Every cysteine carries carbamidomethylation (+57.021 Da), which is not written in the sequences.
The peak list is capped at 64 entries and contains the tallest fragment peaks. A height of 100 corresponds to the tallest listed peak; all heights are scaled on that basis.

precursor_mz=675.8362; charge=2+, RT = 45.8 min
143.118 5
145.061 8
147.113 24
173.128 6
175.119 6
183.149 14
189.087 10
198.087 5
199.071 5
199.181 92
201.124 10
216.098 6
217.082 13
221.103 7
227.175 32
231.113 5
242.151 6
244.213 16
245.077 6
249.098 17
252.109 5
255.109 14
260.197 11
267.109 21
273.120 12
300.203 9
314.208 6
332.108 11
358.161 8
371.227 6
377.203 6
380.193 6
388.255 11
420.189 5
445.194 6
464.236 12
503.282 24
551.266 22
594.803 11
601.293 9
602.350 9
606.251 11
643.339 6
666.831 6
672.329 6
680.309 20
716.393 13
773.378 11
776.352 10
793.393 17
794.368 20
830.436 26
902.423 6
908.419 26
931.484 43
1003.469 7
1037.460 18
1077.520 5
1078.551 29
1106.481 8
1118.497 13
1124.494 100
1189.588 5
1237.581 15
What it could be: {"LLSEDIESSTEK": "very strong, 99%"}
Elemental formula: C56H95N13O25
Theoretical neutral mass: 1349.6562 Da
Explained intensity: 51%
Protein match: AP5B1 C-terminal domain-containing protein (EHI_023480, C4LUQ7)
Residues: 608-619
Fragment ions: 147.113: y1, 173.128: internal LS-CO, 189.087: internal ST, 199.071: internal SE-H2O, 199.181: a2, 201.124: internal LS, 217.082: internal SE, 227.175: b2, 245.077: internal ED, 314.208: b3, 332.108: internal SED, 358.161: internal EDI, 377.203: y3, 445.194: internal LSED, 464.236: y4, 551.266: y5, 666.831: precursor-H2O(2+), 680.309: y6, 793.393: y7, 908.419: y8, 1037.460: y9, 1106.481: y10-H2O, 1124.494: y10, 1237.581: y11
Likely co-fragmented peptide: GSQFTNNVDQLK, 2+, precursor 675.84. Ions: 145.061: b2, 260.197: y2, 273.120: b3, 388.255: y3, 420.189: b4, 503.282: y4, 602.350: y5, 716.393: y6, 830.436: y7, 931.484: y8, 1078.551: y9

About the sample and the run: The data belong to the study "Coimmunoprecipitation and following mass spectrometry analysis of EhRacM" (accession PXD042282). The specimen is from Entamoeba histolytica HM-1:IMSS. Recorded for this sample: strain: HM-1:IMSS; material: trophozoites; genotype: HA-EhRacM overexpression; treatment: DSP crosslinking; medium: BIS medium; extract: anti-HA co-immunoprecipitation eluate. Digestion was done with trypsin. Mass spectrometer used: Orbitrap Fusion Lumos.